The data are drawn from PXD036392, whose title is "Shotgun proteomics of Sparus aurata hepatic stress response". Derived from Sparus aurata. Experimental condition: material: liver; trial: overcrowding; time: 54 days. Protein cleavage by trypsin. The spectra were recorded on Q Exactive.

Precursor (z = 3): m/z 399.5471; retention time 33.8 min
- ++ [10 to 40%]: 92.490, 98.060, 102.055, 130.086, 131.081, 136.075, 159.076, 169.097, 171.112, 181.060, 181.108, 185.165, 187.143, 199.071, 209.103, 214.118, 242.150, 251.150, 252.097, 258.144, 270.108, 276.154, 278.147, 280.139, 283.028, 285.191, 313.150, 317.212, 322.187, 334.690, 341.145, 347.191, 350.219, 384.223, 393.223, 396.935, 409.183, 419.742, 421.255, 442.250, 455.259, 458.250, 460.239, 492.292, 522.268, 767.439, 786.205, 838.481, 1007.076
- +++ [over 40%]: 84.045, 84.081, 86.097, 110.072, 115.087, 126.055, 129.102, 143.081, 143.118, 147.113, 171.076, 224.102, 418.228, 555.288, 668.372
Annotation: 147.113 y1+ +K, 276.154 y2+ +E, 347.191 y3+ +A, 418.228 y4+ +A, 555.288 y5+ +H, 278.147 y5++, 668.372 y6+ +L, 334.690 y6++, 767.439 y7+ +V, 384.223 y7++, 838.481 y8+ +A, 419.742 y8++, 455.259 y9++ +A, 129.102 y1-H2O+, 130.086 y1-NH3+, 258.144 y2-H2O+, 199.071 b2-H2O+, 270.108 b3-H2O+, 341.145 b4-H2O+, 102.055 a1+, 115.087 internal AA-CO, 131.081 internal SA-CO, 143.081 internal AA, 143.118 internal AV-CO, 159.076 internal SA, 171.112 internal AV, 181.108 internal HA-CO, 209.103 internal HA, 214.118 internal AAA, 242.150 internal AAV, 251.150 internal LH, 280.139 internal HAA, 322.187 internal LHA, 350.219 internal VLH, 393.223 internal LHAA, 409.183 internal HAAE, 421.255 internal AVLH, 84.045 imm(E-H2O), 84.081 imm(K-NH3), 86.097 imm(L/I), 110.072 imm(H)
Best hit: ESAAAVLHAAEK (99%)
PTMs: none; Elemental formula: C51H85N15O18; Calculated mass: 1195.6197 Da; Share of listed intensity explained: 76%; Bond coverage: 9 of 11; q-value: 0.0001; From protein: Formimidoyltransferase-cyclodeaminase (FTCD, A0A671YZ77); Protein positions: 526-537; Protein's organism: Sparus aurata; Observed mass: 1195.619 Da; Residues the ladder does not order: E1-A3